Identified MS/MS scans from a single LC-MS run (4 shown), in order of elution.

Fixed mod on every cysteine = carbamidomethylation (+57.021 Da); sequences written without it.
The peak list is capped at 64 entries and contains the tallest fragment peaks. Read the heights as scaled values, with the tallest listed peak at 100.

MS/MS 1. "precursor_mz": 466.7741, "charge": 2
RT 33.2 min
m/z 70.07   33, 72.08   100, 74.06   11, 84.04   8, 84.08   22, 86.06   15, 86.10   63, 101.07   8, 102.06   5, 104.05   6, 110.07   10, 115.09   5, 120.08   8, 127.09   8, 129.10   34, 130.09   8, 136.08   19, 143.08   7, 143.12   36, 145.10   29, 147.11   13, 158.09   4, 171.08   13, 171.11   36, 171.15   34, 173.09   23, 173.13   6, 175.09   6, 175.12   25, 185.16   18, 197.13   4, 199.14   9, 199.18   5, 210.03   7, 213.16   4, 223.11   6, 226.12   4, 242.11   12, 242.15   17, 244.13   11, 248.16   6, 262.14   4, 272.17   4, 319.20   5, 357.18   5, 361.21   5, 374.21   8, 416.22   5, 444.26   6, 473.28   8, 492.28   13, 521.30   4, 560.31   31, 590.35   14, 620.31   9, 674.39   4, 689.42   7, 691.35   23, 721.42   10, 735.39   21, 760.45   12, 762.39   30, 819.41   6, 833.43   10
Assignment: TAAVSAIATK
Match confidence: good
Identified fragments:
mz,ion
72.08,Imm-V
74.06,a1
84.08,Imm-K-NH3
86.10,Imm-L/I
129.10,y1-H2O
130.09,y1-NH3
145.10,a2
147.11,y1
173.09,b2
226.12,b3-H2O
242.15,AAV internal
244.13,b3
248.16,y2
319.20,y3
590.35,y6
689.42,y7
760.45,y8

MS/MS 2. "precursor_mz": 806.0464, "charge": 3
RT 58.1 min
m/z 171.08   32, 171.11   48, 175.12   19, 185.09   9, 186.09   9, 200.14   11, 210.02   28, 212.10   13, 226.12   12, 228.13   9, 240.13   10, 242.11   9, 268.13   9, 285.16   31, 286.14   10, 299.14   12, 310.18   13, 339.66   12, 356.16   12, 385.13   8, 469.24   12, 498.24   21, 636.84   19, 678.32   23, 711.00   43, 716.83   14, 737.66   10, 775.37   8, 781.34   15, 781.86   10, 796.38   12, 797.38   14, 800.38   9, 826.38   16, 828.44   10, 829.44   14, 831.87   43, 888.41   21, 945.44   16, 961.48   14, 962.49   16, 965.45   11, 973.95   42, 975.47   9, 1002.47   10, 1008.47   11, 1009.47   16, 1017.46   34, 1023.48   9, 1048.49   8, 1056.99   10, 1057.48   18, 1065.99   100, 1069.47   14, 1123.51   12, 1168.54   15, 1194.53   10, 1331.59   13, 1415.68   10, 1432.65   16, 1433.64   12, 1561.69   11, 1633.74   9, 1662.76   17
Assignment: VANPSGNLTETYVQDRGDGMYK via the M+1 peak
Match confidence: good
Identified fragments:
mz,ion
171.11,b2
185.09,PS internal
186.09,AN internal
200.14,NL-CO internal
212.10,NP internal
228.13,NL internal
242.11,PSG internal
268.13,b3-NH3
285.16,b3
310.18,y2
356.16,NPSG internal
469.24,b5
498.24,y4
711.00,y19+++
716.83,y12++
781.34,y13++
826.38,y7
831.87,y14++
888.41,y15++
945.44,y16++
973.95,y17++
1017.46,y18++
1056.99,y19-H2O++
1057.48,y19-NH3++
1065.99,y19++
1069.47,y9
1168.54,y10
1331.59,y11
1432.65,y12
1561.69,y13

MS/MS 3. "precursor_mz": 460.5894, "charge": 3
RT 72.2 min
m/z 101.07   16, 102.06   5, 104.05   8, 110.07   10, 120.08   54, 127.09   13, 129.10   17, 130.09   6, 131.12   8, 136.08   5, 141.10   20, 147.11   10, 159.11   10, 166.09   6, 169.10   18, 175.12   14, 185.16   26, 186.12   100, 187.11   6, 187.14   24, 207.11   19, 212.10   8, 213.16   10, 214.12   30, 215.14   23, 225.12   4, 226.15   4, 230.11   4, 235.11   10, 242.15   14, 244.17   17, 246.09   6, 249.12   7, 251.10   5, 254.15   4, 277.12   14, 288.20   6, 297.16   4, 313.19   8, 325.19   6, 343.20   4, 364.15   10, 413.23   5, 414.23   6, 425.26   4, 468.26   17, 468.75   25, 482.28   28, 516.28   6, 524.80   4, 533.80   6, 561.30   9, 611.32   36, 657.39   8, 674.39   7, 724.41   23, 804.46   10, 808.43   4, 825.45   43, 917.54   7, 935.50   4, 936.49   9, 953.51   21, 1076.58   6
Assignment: NVVLQTLEGHLR via the M+1 peak
Match confidence: good
Identified fragments:
mz,ion
101.07,Imm-Q
102.06,Imm-E
110.07,Imm-H
175.12,y1
185.16,VL-CO internal
186.12,a2
187.14,TL-CO internal
212.10,QT-H2O internal
213.16,VL internal
214.12,b2
215.14,TL internal
230.11,QT internal
242.15,LQ internal
288.20,y2
297.16,y5-H2O++
313.19,b3
325.19,LQT-H2O internal
343.20,LQT internal
413.23,y7++
425.26,y3
468.26,y8-H2O++
468.75,y8-NH3++
482.28,y4
524.80,y9-H2O++
533.80,y9++
611.32,y5
724.41,y6
808.43,y7-NH3
825.45,y7
935.50,y8-H2O
936.49,y8-NH3
953.51,y8

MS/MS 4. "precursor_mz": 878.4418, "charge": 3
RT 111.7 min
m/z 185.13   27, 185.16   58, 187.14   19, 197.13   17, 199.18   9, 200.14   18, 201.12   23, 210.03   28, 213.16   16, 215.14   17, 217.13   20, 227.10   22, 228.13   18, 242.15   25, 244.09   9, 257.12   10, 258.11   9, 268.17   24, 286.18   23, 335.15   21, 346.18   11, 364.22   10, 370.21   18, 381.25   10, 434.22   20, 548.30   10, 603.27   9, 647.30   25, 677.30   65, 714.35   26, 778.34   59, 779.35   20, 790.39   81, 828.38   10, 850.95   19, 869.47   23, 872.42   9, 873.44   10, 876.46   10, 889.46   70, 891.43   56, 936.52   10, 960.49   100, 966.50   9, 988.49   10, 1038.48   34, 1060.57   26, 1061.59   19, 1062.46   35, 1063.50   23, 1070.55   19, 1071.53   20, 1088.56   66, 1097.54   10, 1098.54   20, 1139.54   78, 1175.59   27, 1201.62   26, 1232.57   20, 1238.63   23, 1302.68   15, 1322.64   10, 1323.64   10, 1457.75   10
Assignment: IATLDMSSDQIAANLQAVINEVCR via the M+1 peak
Match confidence: good
Identified fragments:
mz,ion
185.13,b2
185.16,VI-CO internal
187.14,TL-CO internal
197.13,TL-H2O internal
200.14,NL-CO internal
213.16,VI internal
215.14,TL internal
228.13,NL internal
242.15,QI internal
244.09,DQ internal
257.12,AAN internal
268.17,b3-H2O
286.18,b3
335.15,y2
370.21,IAAN internal
381.25,b4-H2O
434.22,y3
677.30,y5
714.35,b7-H2O
790.39,y6
889.46,y7
960.49,y8
1071.53,y9-NH3
1088.56,y9
1457.75,y13

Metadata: The sample was taken from Homo sapiens. Sample details: material: lung tissue; clinical group: lung adenocarcinoma tumor; method: nanoLC-MS/MS, Q Exactive Plus, data-dependent, label-free. The proteins were cleaved with trypsin. The spectra were recorded with HCD fragmentation.